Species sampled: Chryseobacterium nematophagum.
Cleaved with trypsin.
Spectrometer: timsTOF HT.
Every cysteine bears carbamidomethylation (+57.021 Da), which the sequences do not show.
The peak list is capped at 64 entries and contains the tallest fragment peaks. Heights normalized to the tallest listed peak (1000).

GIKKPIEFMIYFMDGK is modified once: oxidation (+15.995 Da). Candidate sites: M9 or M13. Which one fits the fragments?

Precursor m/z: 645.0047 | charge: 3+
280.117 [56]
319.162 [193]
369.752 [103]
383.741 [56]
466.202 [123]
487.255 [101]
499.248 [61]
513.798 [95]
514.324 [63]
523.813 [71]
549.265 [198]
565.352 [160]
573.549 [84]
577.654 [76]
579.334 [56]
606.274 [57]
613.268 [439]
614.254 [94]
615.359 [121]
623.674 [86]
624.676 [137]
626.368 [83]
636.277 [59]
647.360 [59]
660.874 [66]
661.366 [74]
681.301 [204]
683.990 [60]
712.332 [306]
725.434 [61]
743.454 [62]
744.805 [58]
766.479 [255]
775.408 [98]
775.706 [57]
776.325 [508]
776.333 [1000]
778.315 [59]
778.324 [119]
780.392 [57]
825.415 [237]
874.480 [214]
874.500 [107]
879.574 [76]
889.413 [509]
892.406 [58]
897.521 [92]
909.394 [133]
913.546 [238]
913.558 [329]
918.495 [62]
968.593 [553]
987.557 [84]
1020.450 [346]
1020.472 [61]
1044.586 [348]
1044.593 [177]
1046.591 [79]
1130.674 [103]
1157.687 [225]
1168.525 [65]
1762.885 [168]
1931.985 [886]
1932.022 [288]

It is M13, and not M9, that fits y(5) at 613.268, y(6) at 776.325 and y(7) at 889.413. The answer is M13, corresponding to GIKKPIEFMIYFM[Oxidation]DGK.

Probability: 99%
Assignments: 889.41 = y(7), 776.33 = y(6), 613.27 = y(5), 1020.45 = y(8), 712.33 = y(6)-CH4SO, 766.48 = b(7), 913.55 = b(8), 825.42 = y(7)-CH4SO, 1157.69 = b(10), 549.27 = y(5)-CH4SO, 319.16 = y(3), 1044.59 = b(9), 1762.89 = y(14), 466.20 = y(4), 487.26 = PIEF internal, 513.80 = b(9)-H2O^2, 623.67 = precursor-CH4SO^3, 660.87 = b(11)^2, 383.74 = b(7)^2, 579.33 = b(10)^2